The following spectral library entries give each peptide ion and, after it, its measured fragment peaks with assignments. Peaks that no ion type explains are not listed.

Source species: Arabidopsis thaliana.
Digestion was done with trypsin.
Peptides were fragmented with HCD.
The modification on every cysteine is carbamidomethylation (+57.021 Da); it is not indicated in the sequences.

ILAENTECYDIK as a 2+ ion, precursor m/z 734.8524
```text
	1242.524;51 <y10>
	1225.509;10 <y10-NH3>
	1171.478;19 <y9>
	1042.444;33 <y8>
	698.319;30 <y5>
	538.287;12 <y4>
	439.129;21 <internal-CYD>
	375.222;13 <y3>
	298.212;12 <b3>
	260.197;21 <y2>
	227.175;75 <b2>
	216.098;11 <internal-NT>
	201.086;12 <internal-AE>
	199.180;100 <a2>
	185.129;9 <internal-LA>
	173.093;9 <internal-AE-CO>
	157.133;8 <internal-LA-CO>
	147.113;15 <y1>
	136.076;6 <imm. Y>
	130.087;9 <y1-NH3>
	129.102;14 <y1-H2O>
```
Conf.: high, 99%

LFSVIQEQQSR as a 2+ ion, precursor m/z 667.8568
```text
	1221.613;10 <y10>
	1074.553;100 <y9>
	987.519;32 <y8>
	888.452;96 <y7>
	775.368;83 <y6>
	758.346;12 <y6-NH3>
	757.363;10 <y6-H2O>
	647.310;40 <y5>
	518.268;22 <y4>
	429.251;10 <b4-H2O>
	390.209;8 <y3>
	348.193;19 <b3>
	330.181;34 <b3-H2O>
	262.151;16 <y2>
	261.159;36 <b2>
	233.165;62 <a2>
	187.107;14 <internal-SV>
	175.119;15 <y1>
	169.097;5 <internal-SV-H2O>
	159.113;21 <internal-SV-CO>
	158.093;5 <y1-NH3>
	120.080;46 <imm. F>
```
Conf.: high, 99%

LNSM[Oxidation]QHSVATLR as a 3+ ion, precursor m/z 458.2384
```text
	994.541;8 <y9-CH4SO>
	911.504;27 <y8>
	894.478;14 <y8-NH3>
	783.447;71 <y7>
	765.430;9 <y7-H2O>
	646.388;100 <y6>
	630.317;4 <y11^2+>
	621.796;5 <y11-NH3^2+>
	598.313;8 <y11-CH4SO^2+>
	559.355;33 <y5>
	529.774;4 <y9^2+>
	497.778;5 <y9-CH4SO^2+>
	460.287;37 <y4>
	447.251;11 <y8-H2O^2+>
	392.228;16 <y7^2+>
	389.251;12 <y3>
	383.222;13 <y7-H2O^2+>
	349.119;4 <internal-NSM[Oxidation]>
	288.203;5 <y2>
	271.175;5 <y2-NH3>
	235.076;4 <internal-SM[Oxidation]>
	228.135;7 <b2>
	225.098;5 <internal-HS>
	211.107;12 <b2-NH3>
	202.082;5 <internal-NS>
	200.139;4 <a2>
	175.118;29 <y1>
	174.087;4 <internal-NS-CO>
	158.092;4 <y1-NH3>
```
Conf.: high, 99%

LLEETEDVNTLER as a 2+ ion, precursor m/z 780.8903
```text
	1334.604;93 <y11>
	1316.591;26 <y11-H2O>
	1205.561;65 <y10>
	1187.554;23 <y10-H2O>
	1076.520;95 <y9>
	975.471;53 <y8>
	846.431;68 <y7>
	731.404;68 <y6>
	632.335;34 <y5>
	615.316;9 <y5-NH3>
	518.289;13 <y4>
	417.246;10 <y3>
	360.141;7 <internal-EET>
	356.219;13 <b3>
	346.125;8 <internal-TED>
	342.129;8 <internal-EET-H2O>
	304.163;8 <y2>
	259.092;11 <internal-EE>
	243.133;18 <internal-LE>
	241.083;9 <internal-EE-H2O>
	231.098;10 <internal-ET>
	227.176;51 <b2>
	215.139;14 <internal-TL>
	203.101;7 <internal-ET-CO>
	199.180;100 <a2>
	175.119;23 <y1>
```
Conf.: high, 99%

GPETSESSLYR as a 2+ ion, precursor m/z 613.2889
```text
	1071.495;56 <y9>
	1053.484;30 <y9-H2O>
	942.452;100 <y8>
	924.446;13 <y8-H2O>
	841.405;89 <y7>
	754.372;35 <y6>
	625.331;44 <y5>
	538.299;13 <y4>
	367.162;5 <b4-H2O>
	338.184;7 <y2>
	328.149;7 <internal-PET>
	321.155;9 <y2-NH3>
	284.123;15 <b3>
	266.117;5 <b3-H2O>
	256.129;12 <a3>
	227.102;13 <internal-PE>
	199.107;8 <internal-PE-CO>
	189.088;5 <internal-TS>
	175.119;35 <y1>
	155.081;57 <b2>
	136.075;9 <imm. Y>
	127.086;64 <a2>
```
Conf.: high, 99%